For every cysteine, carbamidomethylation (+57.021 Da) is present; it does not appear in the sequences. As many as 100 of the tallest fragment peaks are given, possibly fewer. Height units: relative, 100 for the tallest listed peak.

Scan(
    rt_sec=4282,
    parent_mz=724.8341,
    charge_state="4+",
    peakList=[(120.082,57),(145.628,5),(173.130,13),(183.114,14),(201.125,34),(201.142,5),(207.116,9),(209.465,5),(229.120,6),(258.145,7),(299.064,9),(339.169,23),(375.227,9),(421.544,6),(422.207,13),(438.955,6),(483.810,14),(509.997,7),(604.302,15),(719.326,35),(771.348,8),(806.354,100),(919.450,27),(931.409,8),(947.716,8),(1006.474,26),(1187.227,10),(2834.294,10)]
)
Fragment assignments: y3 +VEK at 375.227 | y5 +ND at 604.302 | y6 +D at 719.326 | y7 +S at 806.354 | y8 +L at 919.450 | y9 +S at 1006.474 | b2 +EV at 229.120 | y2-H2O at 258.145 | b3-H2O at 339.169 | a2 at 201.125 | imm(F) at 120.082
Proposed peptide: EVQTAMQISHSWEESFSLSDNDVEK
Match probability: 0.90
Other contenders: none close
Chemical formula: C123H186N32O47S
Calculated mass: 2895.2869 Da
Precursor error: +7.0 ppm
Intensity explained: 69%
Backbone bonds with an ion: 7 of 24
Organism: Homo sapiens

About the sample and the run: Organism: Homo sapiens. The proteins underwent trypsin digestion. Fragmentation method: HCD.